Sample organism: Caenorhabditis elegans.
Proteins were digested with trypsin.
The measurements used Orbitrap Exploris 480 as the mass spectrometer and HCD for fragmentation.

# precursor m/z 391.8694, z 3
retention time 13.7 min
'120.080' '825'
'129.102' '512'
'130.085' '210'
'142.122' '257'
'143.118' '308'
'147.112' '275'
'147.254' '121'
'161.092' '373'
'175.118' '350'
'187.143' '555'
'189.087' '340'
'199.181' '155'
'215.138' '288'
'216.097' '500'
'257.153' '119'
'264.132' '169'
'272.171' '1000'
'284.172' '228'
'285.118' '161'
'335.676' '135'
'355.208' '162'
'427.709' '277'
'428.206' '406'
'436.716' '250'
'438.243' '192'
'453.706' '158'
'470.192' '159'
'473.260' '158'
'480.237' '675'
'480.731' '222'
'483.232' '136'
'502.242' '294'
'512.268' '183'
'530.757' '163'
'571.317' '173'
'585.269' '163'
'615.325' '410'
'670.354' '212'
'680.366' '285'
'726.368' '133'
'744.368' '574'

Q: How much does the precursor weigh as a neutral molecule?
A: From (m/z − 1.00728) × 3 we get 1172.586 Da.

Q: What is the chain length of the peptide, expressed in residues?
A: It has 10 residues.

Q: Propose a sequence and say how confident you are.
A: ITSQELM(+15.99)AHK (firm, 99%)

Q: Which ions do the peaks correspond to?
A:
- y(1)-H2O, 129.102
- y(1)-NH3, 130.085
- y(1), 147.112
- a(2), 187.143
- b(2), 215.138
- y(2), 284.172
- y(3), 355.208
- y(7)-H2O 2+, 427.709
- y(7)-NH3 2+, 428.206
- y(7) 2+, 436.716
- y(4)-CH4SO, 438.243
- y(8) 2+, 480.237
- y(4), 502.242
- y(9) 2+, 530.757
- y(5), 615.325
- y(6)-CH4SO, 680.366
- y(6), 744.368